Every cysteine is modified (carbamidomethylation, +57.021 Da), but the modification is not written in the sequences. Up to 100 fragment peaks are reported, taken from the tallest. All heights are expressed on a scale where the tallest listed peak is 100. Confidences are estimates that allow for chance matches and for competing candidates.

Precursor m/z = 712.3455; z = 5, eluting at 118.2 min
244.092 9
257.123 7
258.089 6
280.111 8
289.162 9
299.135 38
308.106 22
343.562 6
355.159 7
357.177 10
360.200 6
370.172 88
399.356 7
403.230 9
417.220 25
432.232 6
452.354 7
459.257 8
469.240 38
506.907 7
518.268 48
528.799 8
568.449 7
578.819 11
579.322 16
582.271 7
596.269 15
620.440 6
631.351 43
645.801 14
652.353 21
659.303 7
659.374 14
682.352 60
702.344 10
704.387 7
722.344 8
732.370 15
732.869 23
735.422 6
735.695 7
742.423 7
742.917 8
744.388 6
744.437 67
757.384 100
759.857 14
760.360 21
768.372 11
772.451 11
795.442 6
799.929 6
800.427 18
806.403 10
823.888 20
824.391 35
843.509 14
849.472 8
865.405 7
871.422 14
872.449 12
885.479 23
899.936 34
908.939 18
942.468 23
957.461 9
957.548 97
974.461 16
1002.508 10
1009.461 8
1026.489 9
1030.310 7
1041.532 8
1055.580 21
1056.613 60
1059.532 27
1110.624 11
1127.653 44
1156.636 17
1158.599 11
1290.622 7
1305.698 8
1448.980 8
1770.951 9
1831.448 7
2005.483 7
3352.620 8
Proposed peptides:
1. KEGSSHNWQHVIDQIGMFCFTGLKPEQVER, almost certain
PTMs: only the fixed ones
Elemental formula: C156H237N45O47S2
Calculated mass: 3556.6980 Da
Precursor mass error: -1.9 ppm
Bond coverage: 15 of 29
Protein match: Aspartate aminotransferase (LOC127351628, A0A8C4EX40)
Organism: Dicentrarchus labrax
Stretches of unproven order: K1-H10, G22-L23, P25-Q27, V28-R30
Matched peaks: 355.159 int(PEQ), 357.177 int(IDQ), 403.230 y3, 506.907 b13^3, 578.819 y10^2, 579.322 y10^2+i, 596.269 b10^2, 645.801 b11^2, 652.353 y11^2, 702.344 b12^2, 732.370 y12^2, 732.869 y12^2+i, 757.384 y6, 759.857 b13^2, 760.360 b13^2+i, 823.888 b14^2, 824.391 b14^2+i, 871.422 y14^2, 885.479 y7, 899.936 y15^2, 908.939 b16^2, 974.461 b17^2, 1055.580 y9, 1156.636 y10

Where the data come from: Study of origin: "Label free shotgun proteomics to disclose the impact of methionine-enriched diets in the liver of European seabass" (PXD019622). The biological source of the sample is Dicentrarchus labrax. Recorded for this sample: material: liver; time: 85 days of feeding. The digestion used trypsin. For these measurements the instrument was Q Exactive.